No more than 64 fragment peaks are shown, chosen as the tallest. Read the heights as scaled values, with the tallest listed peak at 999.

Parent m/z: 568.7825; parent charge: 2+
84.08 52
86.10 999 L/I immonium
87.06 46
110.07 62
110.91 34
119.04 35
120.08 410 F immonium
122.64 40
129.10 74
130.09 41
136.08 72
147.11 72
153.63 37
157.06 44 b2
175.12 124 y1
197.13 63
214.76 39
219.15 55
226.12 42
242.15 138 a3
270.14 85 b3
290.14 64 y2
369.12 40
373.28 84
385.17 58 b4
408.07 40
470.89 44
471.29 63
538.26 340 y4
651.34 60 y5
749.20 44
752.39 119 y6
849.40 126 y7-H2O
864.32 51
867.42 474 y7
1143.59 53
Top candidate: [Formyl]-AGIDTITFDR
Reliability: 0.85
Formula: C49H77N13O18
Error: -0.4 ppm
From protein: Large ribosomal subunit protein uL18 (rplR, A0A1J7CP06)
Species: Flavobacterium johnsoniae
Stretches of unproven order: A1-G2, T7-F8

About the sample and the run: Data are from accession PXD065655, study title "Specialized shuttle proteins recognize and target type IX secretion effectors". Biological source: Flavobacterium johnsoniae. The sample: strain: CJ1827 (streptomycin-resistant derivative of ATCC 17061); material: cell lysate; medium: Casitone Yeast Extract (CYE); extract: anti-GFP co-immunoprecipitation after DSSO cross-linking. The protease here was trypsin. Acquisition was done on Q Exactive Plus. The peak lists were processed by MaxQuant, which moves fragments of known charge to their 1+ m/z.